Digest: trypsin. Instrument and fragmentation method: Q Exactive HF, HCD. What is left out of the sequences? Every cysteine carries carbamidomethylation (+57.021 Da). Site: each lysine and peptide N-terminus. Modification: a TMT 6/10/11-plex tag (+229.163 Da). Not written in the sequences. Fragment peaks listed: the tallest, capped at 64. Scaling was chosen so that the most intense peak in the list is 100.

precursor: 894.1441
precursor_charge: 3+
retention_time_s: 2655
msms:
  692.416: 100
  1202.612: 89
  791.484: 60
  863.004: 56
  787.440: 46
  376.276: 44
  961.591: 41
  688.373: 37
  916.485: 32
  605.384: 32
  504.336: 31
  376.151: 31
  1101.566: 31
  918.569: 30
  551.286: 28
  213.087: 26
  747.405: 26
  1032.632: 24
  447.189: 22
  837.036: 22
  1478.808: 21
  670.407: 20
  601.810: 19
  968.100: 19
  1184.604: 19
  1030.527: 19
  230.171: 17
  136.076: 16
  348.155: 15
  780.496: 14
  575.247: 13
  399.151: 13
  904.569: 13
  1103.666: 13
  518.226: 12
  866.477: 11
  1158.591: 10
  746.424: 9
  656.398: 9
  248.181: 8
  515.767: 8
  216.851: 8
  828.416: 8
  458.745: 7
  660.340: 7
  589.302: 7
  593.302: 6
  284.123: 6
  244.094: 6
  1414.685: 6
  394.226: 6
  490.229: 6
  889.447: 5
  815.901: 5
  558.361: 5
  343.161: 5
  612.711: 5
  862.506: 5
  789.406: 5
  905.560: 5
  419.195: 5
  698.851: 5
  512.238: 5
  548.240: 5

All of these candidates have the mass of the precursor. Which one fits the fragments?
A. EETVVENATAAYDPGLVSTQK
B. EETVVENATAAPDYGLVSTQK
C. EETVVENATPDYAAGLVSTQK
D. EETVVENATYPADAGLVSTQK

Chosen: C (EETVVENATPDYAAGLVSTQK). Ion types: b and y; matched: 15 for A, 15 for B, 18 for C and 16 for D.

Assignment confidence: 99%
Interpreted peaks: immonium Y (136.076), internal PD (213.087), cleaved tag (230.171), internal EN (244.094), internal VEN (343.161), internal PDY (376.151), y1 (376.276), internal PDYA (447.189), y2 (504.336), internal PDYAA (518.226), internal PDYAAG (575.247), b3 (589.302), y3 (605.384), b4 (688.373), y4 (692.416), b5 (787.440), y5 (791.484), y6 (904.569), b6 (916.485), y7 (961.591), b7 (1030.527), y8 (1032.632), b8 (1101.566), y9 (1103.666), b9-H2O (1184.604), b9 (1202.612), b11 (1414.685), y12 (1478.808)